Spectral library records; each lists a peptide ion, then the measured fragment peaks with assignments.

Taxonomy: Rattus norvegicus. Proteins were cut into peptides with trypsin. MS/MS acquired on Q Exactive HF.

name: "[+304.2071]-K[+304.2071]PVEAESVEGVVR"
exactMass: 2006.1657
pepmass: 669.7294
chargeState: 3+
peak_mz: [110.071, 169.133, 175.119, 230.170, 232.177, 233.180, 257.161, 305.214, 322.241, 323.225, 388.288, 430.277, 451.319, 523.287, 559.319, 576.380, 577.381, 580.392, 581.393, 607.383, 658.389, 709.521, 737.516, 745.420, 874.462, 905.642, 933.637, 945.500, 1062.680, 1074.542, 1133.717, 1173.609, 1182.681, 1234.768, 1252.647, 1262.759, 1270.663, 1331.783, 1349.791, 1430.850, 1448.860, 1577.902, 1614.865, 1620.886, 1634.924, 1668.881, 1674.905, 1686.901, 1690.920, 1692.923, 1702.966, 1714.898, 1721.920, 1733.992, 1774.998, 1777.006, 1829.022, 1833.031, 1847.036, 1850.047, 1876.033, 1879.044, 1989.162, 2007.174]
i: [5.3, 2.5, 11.3, 6.1, 2.2, 4.0, 2.6, 7.5, 2.0, 7.1, 4.5, 12.6, 3.6, 1.9, 2.5, 4.2, 12.9, 4.3, 8.9, 2.2, 2.0, 8.9, 21.3, 11.1, 4.8, 2.8, 3.9, 13.9, 6.8, 9.5, 3.2, 3.0, 2.1, 1.8, 2.6, 5.7, 63.6, 4.1, 9.2, 3.3, 3.6, 6.3, 2.6, 2.1, 11.2, 3.6, 3.7, 19.3, 2.1, 20.7, 5.4, 3.5, 2.8, 2.0, 2.8, 5.9, 5.7, 4.9, 64.7, 100.0, 5.9, 4.5, 2.2, 94.2]
ann: [null, null, "y1", null, null, null, "y2-NH3", "intact tag", null, null, null, "y4", null, null, "y5", null, null, null, null, null, "y6", "a1", "b1", "y7", "y8", "a3", "b3", "y9", "b4", "y10", "b5", "y11", null, "a6", "y12-H2O", "b6", "y12", "b7-H2O", "b7", "b8-H2O", "b8", "b9", null, null, "b10", null, null, null, null, null, null, null, null, "b11", null, null, null, null, null, null, null, null, null, "prec"]
Est. probability: 99%

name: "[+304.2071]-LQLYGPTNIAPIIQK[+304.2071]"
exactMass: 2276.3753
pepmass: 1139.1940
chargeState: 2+
peak_mz: [211.144, 230.170, 232.177, 233.180, 305.214, 388.288, 390.303, 418.298, 451.320, 518.362, 522.357, 546.357, 562.351, 579.378, 631.446, 659.441, 692.462, 742.464, 794.509, 805.546, 822.504, 870.437, 879.471, 879.526, 885.572, 901.598, 902.599, 973.636, 983.619, 992.555, 1077.626, 1086.720, 1111.618, 1146.641, 1163.674, 1173.653, 1191.668, 1200.762, 1215.656, 1276.758, 1295.753, 1304.754, 1321.722, 1352.680, 1358.765, 1375.790, 1398.864, 1455.885, 1509.811, 1585.928, 1618.949, 1699.010, 1732.031, 1827.073, 1843.063, 1860.092, 2100.237, 2116.253, 2120.266, 2259.360, 2277.199, 2277.378, 3253.641, 3256.643]
i: [2.4, 8.9, 3.7, 7.3, 11.4, 4.1, 9.0, 28.5, 30.7, 3.8, 3.4, 44.1, 4.7, 27.7, 9.4, 50.3, 31.0, 7.2, 13.3, 2.6, 58.0, 2.3, 2.3, 33.9, 2.7, 2.6, 100.0, 43.3, 2.4, 3.9, 7.6, 8.2, 2.8, 2.5, 4.0, 4.7, 26.9, 6.9, 2.4, 4.6, 2.8, 37.3, 4.4, 3.2, 5.1, 40.3, 13.5, 24.6, 2.3, 6.1, 10.5, 4.6, 3.5, 2.5, 2.7, 2.8, 3.1, 12.6, 14.9, 15.0, 16.2, 80.9, 4.0, 8.1]
ann: ["internal-PI", null, null, null, "intact tag", null, "a1", "b1", "y1", "a2", null, "b2", "y2-NH3", "y2", "a3", "b3", "y3", null, "a4", "y4", "b4", null, null, "b5", "y5-NH3", null, "y5", "y6", null, null, "b7", "y7", null, null, "a8", "b8-H2O", "b8", "y8", null, "a9", null, "b9", null, null, "b10-NH3", "b10", "y10", "y11", null, "b12", "y12", "b13", "y13", "b14", "y14-NH3", "y14", null, null, null, null, null, "prec", null, null]
Est. probability: 99%

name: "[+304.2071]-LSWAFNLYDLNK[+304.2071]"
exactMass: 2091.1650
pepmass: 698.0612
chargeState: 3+
peak_mz: [120.081, 136.076, 159.092, 183.113, 191.118, 200.139, 201.123, 228.134, 230.170, 233.180, 243.134, 249.160, 251.103, 262.118, 279.097, 305.214, 330.181, 333.156, 388.288, 390.304, 392.181, 418.298, 451.320, 461.304, 487.319, 493.244, 505.330, 547.341, 548.336, 564.360, 565.363, 574.351, 576.330, 598.388, 633.389, 645.406, 646.409, 661.419, 663.415, 673.399, 678.447, 691.409, 713.415, 734.451, 744.436, 758.491, 759.493, 761.445, 762.447, 776.447, 793.473, 872.576, 876.478, 881.520, 909.514, 939.512, 956.537, 963.510, 995.563, 1001.619, 1023.557, 1136.641, 1397.705, 1414.734]
i: [61.8, 22.7, 3.6, 1.9, 2.2, 7.2, 3.3, 4.0, 4.0, 3.0, 2.0, 2.4, 2.4, 16.3, 4.6, 10.5, 3.1, 2.7, 9.7, 2.5, 3.8, 14.0, 29.7, 1.9, 2.7, 2.9, 13.5, 4.4, 5.8, 1.9, 42.4, 1.9, 1.9, 6.8, 9.9, 2.0, 15.3, 2.2, 6.9, 8.0, 19.2, 31.4, 7.4, 4.8, 3.1, 2.0, 24.2, 3.7, 100.0, 4.4, 29.2, 7.2, 3.0, 4.9, 36.8, 2.4, 16.6, 1.9, 5.1, 2.8, 45.7, 19.3, 1.9, 2.2]
ann: ["Imm-F", "Imm-Y", "Imm-W", null, null, "internal-NL-CO", null, "internal-NL", null, null, null, null, "internal-YD-CO", "internal-FN", "internal-YD", "intact tag", null, "internal-AFN", null, "a1", "internal-LYD", "b1", "y1", null, "b2-H2O", null, "b2", null, "y2-NH3", null, "y2", null, null, null, null, null, null, "y3-NH3", "a3", "b3-H2O", "y3", "b3", null, "a4", "b4-H2O", null, null, null, "b4", "y4-NH3", "y4", null, null, "a5", "b5", "y5-NH3", "y5", null, "a6", null, "b6", "b7", "b9-NH3", "b9"]
Est. probability: 99%